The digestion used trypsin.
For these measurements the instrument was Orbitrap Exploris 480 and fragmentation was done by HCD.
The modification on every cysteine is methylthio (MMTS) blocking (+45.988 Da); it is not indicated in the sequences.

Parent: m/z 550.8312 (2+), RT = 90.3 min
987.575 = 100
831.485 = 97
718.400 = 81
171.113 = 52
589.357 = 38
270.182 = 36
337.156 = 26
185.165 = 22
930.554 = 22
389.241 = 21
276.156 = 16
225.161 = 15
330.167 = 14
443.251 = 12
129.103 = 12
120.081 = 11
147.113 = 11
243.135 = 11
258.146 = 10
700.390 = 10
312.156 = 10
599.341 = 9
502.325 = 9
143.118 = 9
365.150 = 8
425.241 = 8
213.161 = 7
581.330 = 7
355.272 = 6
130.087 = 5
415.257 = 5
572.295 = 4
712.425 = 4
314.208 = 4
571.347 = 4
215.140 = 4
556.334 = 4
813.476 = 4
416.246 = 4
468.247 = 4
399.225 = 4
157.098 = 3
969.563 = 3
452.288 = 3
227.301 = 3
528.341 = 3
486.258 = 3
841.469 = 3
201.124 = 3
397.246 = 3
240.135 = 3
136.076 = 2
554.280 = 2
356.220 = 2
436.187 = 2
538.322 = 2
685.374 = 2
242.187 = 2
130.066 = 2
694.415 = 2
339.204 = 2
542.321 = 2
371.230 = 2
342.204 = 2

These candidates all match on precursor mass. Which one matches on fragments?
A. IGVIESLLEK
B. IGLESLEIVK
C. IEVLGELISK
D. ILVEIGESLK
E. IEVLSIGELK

Option A. b and y ions matched in the spectrum: 14 for A, 4 for B, 5 for C, 3 for D and 8 for E.

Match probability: 0.99
Ions assigned:
- 987.58: y9
- 831.49: y7
- 718.40: y6
- 171.11: b2
- 589.36: y5
- 270.18: b3
- 185.17: int. VI-CO
- 930.55: y8
- 389.24: y3
- 276.16: y2
- 330.17: int. IES
- 443.25: int. IESL
- 129.10: y1-H2O
- 147.11: y1
- 243.14: int. IE
- 258.15: y2-H2O
- 700.39: y6-H2O
- 312.16: int. IES-H2O
- 599.34: b6
- 502.33: y4
- 143.12: a2
- 213.16: int. VI
- 581.33: b6-H2O
- 130.09: y1-NH3
- 712.43: b7
- 314.21: int. SLL
- 571.35: y5-H2O
- 215.14: int. IE-CO
- 813.48: y7-H2O
- 416.25: y7^2
- 399.23: int. GVIE
- 157.10: int. GV
- 969.56: y9-H2O
- 201.12: int. SL
- 356.22: int. LLE
- 242.19: a3
- 694.42: b7-H2O
- 542.32: parent-NH3^2
- 371.23: y3-H2O
- 342.20: int. VIE